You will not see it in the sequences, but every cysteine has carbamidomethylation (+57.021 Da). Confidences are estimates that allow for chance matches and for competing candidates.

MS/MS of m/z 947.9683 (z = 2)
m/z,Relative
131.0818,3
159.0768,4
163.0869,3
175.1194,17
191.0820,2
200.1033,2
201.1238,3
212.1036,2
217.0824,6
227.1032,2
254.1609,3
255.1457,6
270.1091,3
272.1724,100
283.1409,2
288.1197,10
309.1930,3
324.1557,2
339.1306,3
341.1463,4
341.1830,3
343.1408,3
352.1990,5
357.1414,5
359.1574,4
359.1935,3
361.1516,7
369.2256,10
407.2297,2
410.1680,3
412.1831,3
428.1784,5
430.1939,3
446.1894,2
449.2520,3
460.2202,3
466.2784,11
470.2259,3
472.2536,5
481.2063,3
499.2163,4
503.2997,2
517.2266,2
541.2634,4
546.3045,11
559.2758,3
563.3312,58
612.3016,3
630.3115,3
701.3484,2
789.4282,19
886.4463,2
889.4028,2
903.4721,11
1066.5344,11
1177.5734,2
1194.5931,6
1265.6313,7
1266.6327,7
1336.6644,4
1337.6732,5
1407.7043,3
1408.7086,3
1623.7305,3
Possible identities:
* SAISEAAAQYNPEPPPPR (prob. 99%)
PTMs: none; Molecular formula: C83H127N23O28; Precursor error: -0.0 ppm; Explained intensity: 84%; Bonds covered: 14 of 17; Protein: Calpain small subunit 1 (CAPNS1, P04632); Stretches of unproven order: S1-A2, I3-S4, P12-E13
What each peak is:
- y2, 272.1724
- y5, 563.3312
- y7, 789.4282
- y1, 175.1194
- y8, 903.4721
- y4, 466.2784
- y9, 1066.5344
- y5-17, 546.3045
- int SEA, 288.1197
- y3, 369.2256
- y11 M+1, 1266.6327
- y11, 1265.6313
- y10, 1194.5931
- int SE, 217.0824
- y2-17, 255.1457
- y3-17, 352.1990
- y12 M+1, 1337.6732
- b6-18, 541.2634
- int NPE, 341.1463
- int SEAA, 359.1574
- y12, 1336.6644
- b2, 159.0768
- b4-18, 341.1830
- y4-17, 449.2520
- y13 M+1, 1408.7086
- int IS, 201.1238
- b5-18, 470.2259
- int SEA-18, 270.1091
- b7-18, 612.3016
- y13, 1407.7043
- b4, 359.1935
- a2, 131.0818
- b7, 630.3115
- b6, 559.2758
- y2-18, 254.1609
- y10-17, 1177.5734
- int NP, 212.1036
- y8-17, 886.4463
- int AQ, 200.1033
- int PEP, 324.1557
- int PE, 227.1032
- b8, 701.3484

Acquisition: The sample analysed here came from Homo sapiens. Conditions of this sample: clinical group: histologically normal; time: adult; material: monocytes; extract: basic reversed-phase peptide fractionation; method: basic reversed-phase fractionation, LTQ Orbitrap Velos; fraction: 20. Precursor fragmentation: HCD.